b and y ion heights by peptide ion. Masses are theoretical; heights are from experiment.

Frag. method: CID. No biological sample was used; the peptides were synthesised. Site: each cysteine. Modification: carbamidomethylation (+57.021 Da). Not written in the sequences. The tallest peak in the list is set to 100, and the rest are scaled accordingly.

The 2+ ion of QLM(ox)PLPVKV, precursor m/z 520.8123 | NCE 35
242.150   9.4 "b2"
246.181   23.6 "y2"
278.197   0.1 "y5^2"
326.723   1.3 "y6^2"
345.250   2.1 "y3"
389.185   11.2 "b3"
400.241   9.2 "y7^2"
442.302   100.0 "y4"
456.783   1.5 "y8^2"
462.273   8.7 "b8^2"
486.238   0.1 "b4"
555.386   8.2 "y5"
599.322   14.2 "b5"
652.439   86.9 "y6"
696.375   0.8 "b6"
795.443   25.4 "b7"
799.475   20.1 "y7"
912.559   0.6 "y8"
923.538   0.7 "b8"

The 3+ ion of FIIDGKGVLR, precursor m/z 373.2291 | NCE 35
175.119   2.0 "y1"
194.139   0.1 "y3^2"
222.650   0.1 "y4^2"
261.160   13.3 "b2"
286.698   0.7 "y5^2"
288.203   1.9 "y2"
315.208   46.9 "y6^2"
337.697   0.5 "b6^2"
387.271   0.5 "y3"
429.264   100.0 "y8^2"
444.293   3.2 "y4"
472.284   0.2 "b9^2"
485.806   8.6 "y9^2"
489.271   5.5 "b4"
546.292   0.1 "b5"
572.388   0.2 "y5"
629.409   0.4 "y6"
674.387   0.1 "b6"
731.409   0.1 "b7"
744.436   0.1 "y7"
830.477   0.1 "b8"

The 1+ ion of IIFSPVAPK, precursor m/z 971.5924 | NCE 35
315.203   14.8 "y3"
374.244   3.5 "b3"
414.271   5.1 "y4"
461.276   11.3 "b4"
511.324   100.0 "y5"
558.329   7.1 "b5"
598.356   41.0 "y6"
657.397   18.2 "b6"
728.434   70.2 "b7"
745.424   43.5 "y7"
825.487   20.1 "b8"
858.508   4.0 "y8"

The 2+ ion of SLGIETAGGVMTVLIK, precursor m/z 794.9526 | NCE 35
258.145   5.6 "b3"
260.197   6.5 "y2"
371.229   7.5 "b4"
373.281   12.7 "y3"
459.278   3.0 "y9^2"
472.349   15.4 "y4"
500.271   7.3 "b5"
545.320   6.4 "y11^2"
573.397   11.7 "y5"
601.319   14.5 "b6"
609.842   12.3 "y12^2"
666.384   16.4 "y13^2"
672.356   29.5 "b7"
694.895   18.2 "y14^2"
704.438   27.9 "y6"
729.378   27.7 "b8"
751.437   60.8 "y15^2"
786.399   74.0 "b9"
803.506   4.8 "y7"
860.527   37.4 "y8"
885.468   10.3 "b10"
917.549   100.0 "y9"
988.586   40.1 "y10"
1016.508   16.9 "b11"
1089.634   43.4 "y11"
1117.556   6.4 "b12"
1216.624   4.2 "b13"
1218.676   39.1 "y12"
1329.708   10.8 "b14"
1331.760   3.1 "y13"
1442.792   15.5 "b15"

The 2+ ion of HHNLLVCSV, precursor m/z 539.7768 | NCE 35
205.118   11.1 "y2"
275.125   4.4 "b2"
308.172   0.9 "b5^2"
357.706   10.9 "b6^2"
365.149   65.6 "y3"
389.168   1.2 "b3"
437.721   40.7 "b7^2"
464.217   19.1 "y4"
481.237   54.0 "b8^2"
502.252   10.8 "b4"
577.301   5.9 "y5"
615.336   35.3 "b5"
690.385   1.2 "y6"
714.405   100.0 "b6"
804.428   3.0 "y7"
874.435   28.2 "b7"
941.487   0.1 "y8"
961.467   1.2 "b8"

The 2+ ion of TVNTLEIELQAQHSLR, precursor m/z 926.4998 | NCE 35
288.203   1.1 "y2"
315.166   2.3 "b3"
375.235   15.5 "y3"
416.214   9.7 "b4"
512.294   52.5 "y4"
529.298   9.9 "b5"
541.291   8.5 "y9^2"
640.353   78.6 "y5"
658.341   11.7 "b6"
662.354   10.8 "y11^2"
711.390   100.0 "y6"
718.896   14.2 "y12^2"
739.386   8.9 "b13^2"
769.420   29.0 "y13^2"
771.425   16.7 "b7"
782.902   11.7 "b14^2"
826.442   66.1 "y14^2"
839.444   83.7 "b15^2"
839.448   83.7 "y7"
875.976   18.5 "y15^2"
900.467   25.0 "b8"
952.532   68.4 "y8"
1013.551   6.8 "b9"
1081.575   84.5 "y9"
1141.610   4.1 "b10"
1194.659   72.2 "y10"
1212.647   25.0 "b11"
1323.702   74.9 "y11"
1340.706   7.2 "b12"
1436.786   11.8 "y12"
1477.765   14.9 "b13"
1537.833   3.6 "y13"
1564.797   8.5 "b14"
1651.876   4.0 "y14"
1677.881   7.5 "b15"

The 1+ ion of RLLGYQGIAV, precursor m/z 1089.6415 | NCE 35
383.277   8.7 "b3"
440.298   8.9 "b4"
487.287   2.2 "y5"
603.361   33.2 "b5"
650.351   1.6 "y6"
731.420   34.5 "b6"
788.441   26.2 "b7"
820.456   6.0 "y8"
901.525   37.5 "b8"
933.540   7.1 "y9"
972.562   100.0 "b9"

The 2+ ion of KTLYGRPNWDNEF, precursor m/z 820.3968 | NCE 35
230.150   0.5 "b2"
295.129   1.0 "y2"
343.234   2.0 "b3"
360.214   1.2 "b6^2"
408.740   4.9 "b7^2"
409.172   4.9 "y3"
465.761   0.8 "b8^2"
506.297   5.5 "b4"
524.199   2.0 "y4"
539.241   0.3 "y8^2"
558.801   3.9 "b9^2"
563.319   1.5 "b5"
567.752   1.3 "y9^2"
616.315   32.6 "b10^2"
649.283   1.8 "y10^2"
673.336   33.1 "b11^2"
705.826   2.2 "y11^2"
710.278   3.5 "y5"
719.420   31.9 "b6"
737.857   100.0 "b12^2"
756.349   11.8 "y12^2"
824.321   0.3 "y6"
921.374   25.3 "y7"
930.516   9.9 "b8"
1077.475   4.2 "y8"
1116.595   15.7 "b9"
1134.496   31.9 "y9"
1231.622   31.2 "b10"
1297.560   25.0 "y10"
1345.665   3.5 "b11"
1410.644   22.8 "y11"
1474.707   0.7 "b12"
1511.691   19.6 "y12"

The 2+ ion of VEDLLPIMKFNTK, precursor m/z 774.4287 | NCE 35
229.118   1.8 "b2"
248.160   0.5 "y2"
344.145   11.1 "b3"
362.203   0.7 "y3"
384.707   0.1 "y6^2"
441.249   2.3 "y7^2"
457.229   8.3 "b4"
489.776   4.8 "y8^2"
509.272   3.1 "y4"
520.296   0.1 "b9^2"
546.318   1.7 "y9^2"
570.313   7.6 "b5"
593.831   0.2 "b10^2"
602.860   5.9 "y10^2"
637.367   3.4 "y5"
660.373   12.0 "y11^2"
667.366   0.8 "b6"
701.376   0.3 "b12^2"
724.895   3.0 "y12^2"
768.407   1.1 "y6"
780.450   0.4 "b7"
881.491   1.8 "y7"
911.491   1.2 "b8"
978.544   100.0 "y8"
1039.586   0.4 "b9"
1091.628   10.3 "y9"
1186.654   1.0 "b10"
1204.712   1.2 "y10"
1300.697   1.4 "b11"
1319.739   2.6 "y11"
1401.745   0.8 "b12"
1448.782   0.1 "y12"

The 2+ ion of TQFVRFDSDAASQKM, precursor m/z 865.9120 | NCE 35
278.153   9.4 "y2"
377.182   3.3 "b3"
406.212   2.5 "y3"
419.192   4.2 "y8^2"
447.727   1.3 "b7^2"
476.250   1.9 "b4"
491.243   0.3 "b8^2"
493.244   15.9 "y4"
548.757   4.8 "b9^2"
550.240   1.4 "y10^2"
564.281   8.4 "y5"
584.275   33.6 "b10^2"
628.290   3.7 "y11^2"
632.352   11.3 "b5"
635.318   47.0 "y6"
727.339   4.8 "b13^2"
750.345   23.3 "y7"
751.359   23.2 "y13^2"
779.420   10.7 "b6"
791.386   14.2 "b14^2"
815.388   5.3 "y14^2"
837.377   59.9 "y8"
894.447   64.1 "b7"
952.404   7.1 "y9"
981.479   9.7 "b8"
1096.506   100.0 "b9"
1099.472   8.7 "y10"
1167.543   39.8 "b10"
1238.580   71.4 "b11"
1255.574   5.8 "y11"
1325.612   32.4 "b12"
1354.642   4.9 "y12"
1453.671   67.1 "b13"
1501.710   2.7 "y13"

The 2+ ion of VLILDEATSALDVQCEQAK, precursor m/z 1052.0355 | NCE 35
326.244   1.9 "b3"
346.208   2.9 "y3"
439.328   2.5 "b4"
475.251   3.8 "y4"
554.355   2.7 "b5"
635.282   36.8 "y5"
675.322   2.8 "y12^2"
683.397   5.2 "b6"
710.840   0.8 "y13^2"
754.435   13.8 "b7"
763.340   76.5 "y6"
832.875   0.6 "y15^2"
855.482   13.5 "b8"
862.409   26.9 "y7"
889.417   6.8 "y16^2"
942.514   14.6 "b9"
977.436   100.0 "y8"
1013.551   34.9 "b10"
1090.520   75.2 "y9"
1126.635   51.4 "b11"
1161.557   40.4 "y10"
1241.662   20.8 "b12"
1248.589   39.9 "y11"
1340.731   37.4 "b13"
1349.637   29.0 "y12"
1420.674   6.9 "y13"
1468.789   19.0 "b14"
1549.716   4.1 "y14"
1628.820   9.4 "b15"
1664.743   1.9 "y15"
1757.863   7.5 "b16"
1777.827   1.3 "y16"
1885.921   6.6 "b17"
1956.958   3.8 "b18"

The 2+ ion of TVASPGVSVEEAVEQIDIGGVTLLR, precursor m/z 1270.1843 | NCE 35
359.193   0.2 "b4"
401.287   1.5 "y3"
502.335   11.3 "y4"
513.267   0.3 "b6"
601.403   3.4 "y5"
612.335   3.5 "b7"
658.425   11.6 "y6"
699.367   1.8 "b8"
715.446   66.3 "y7"
798.436   3.7 "b9"
828.530   31.3 "y8"
871.470   0.4 "y16^2"
927.478   4.2 "b10"
943.557   81.8 "y9"
964.520   0.5 "y18^2"
1042.565   0.3 "y20^2"
1056.521   37.3 "b11"
1056.641   37.3 "y10"
1091.092   100.0 "y21^2"
1127.558   6.7 "b12"
1134.608   35.6 "y22^2"
1170.126   9.5 "y23^2"
1184.700   37.8 "y11"
1219.661   0.8 "y24^2"
1226.626   11.9 "b13"
1313.742   72.0 "y12"
1355.669   7.6 "b14"
1412.811   27.8 "y13"
1483.728   29.9 "b15"
1483.848   29.9 "y14"
1596.812   23.2 "b16"
1612.891   16.4 "y15"
1711.839   16.3 "b17"
1741.933   29.1 "y16"
1824.923   22.8 "b18"
1841.001   9.8 "y17"
1881.944   4.7 "b19"
1928.033   34.4 "y18"
1938.965   1.6 "b20"

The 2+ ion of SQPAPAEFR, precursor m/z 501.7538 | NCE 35
175.119   0.2 "y1"
216.098   32.6 "b2"
261.637   0.1 "y4^2"
310.164   0.5 "y5^2"
313.151   0.4 "b3"
322.187   0.9 "y2"
345.682   0.2 "y6^2"
384.188   3.7 "b4"
394.208   38.6 "y7^2"
451.230   0.1 "y3"
458.238   0.3 "y8^2"
481.241   0.1 "b5"
522.267   0.1 "y4"
552.278   0.1 "b6"
619.320   7.3 "y5"
681.320   0.5 "b7"
690.357   1.2 "y6"
787.410   100.0 "y7"
828.389   0.1 "b8"

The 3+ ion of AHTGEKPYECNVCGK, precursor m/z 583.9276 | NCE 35
184.090   0.1 "b4^2"
204.134   1.1 "y2"
209.103   16.8 "b2"
232.120   0.1 "y4^2"
289.142   0.2 "y5^2"
310.151   2.8 "b3"
312.659   0.1 "b6^2"
361.185   0.3 "b7^2"
364.165   2.3 "y3"
367.172   0.1 "b4"
369.157   0.5 "y6^2"
433.678   2.4 "y7^2"
442.717   0.9 "b8^2"
463.233   2.4 "y4"
496.215   0.9 "b5"
507.238   1.0 "b9^2"
563.736   13.0 "y9^2"
624.310   1.1 "b6"
627.784   6.7 "y10^2"
644.275   0.5 "b11^2"
692.305   1.7 "y11^2"
693.809   2.4 "b12^2"
720.816   51.0 "y12^2"
721.363   51.0 "b7"
737.307   4.2 "y6"
771.340   100.0 "y13^2"
773.824   1.8 "b13^2"
802.335   3.2 "b14^2"
839.869   0.4 "y14^2"
866.349   2.8 "y7"
884.426   1.4 "b8"
1013.469   0.1 "b9"
1029.413   0.8 "y8"
1126.466   6.6 "y9"
1173.499   0.1 "b10"
1254.561   0.1 "y10"
1386.611   0.1 "b12"
1440.625   0.1 "y12"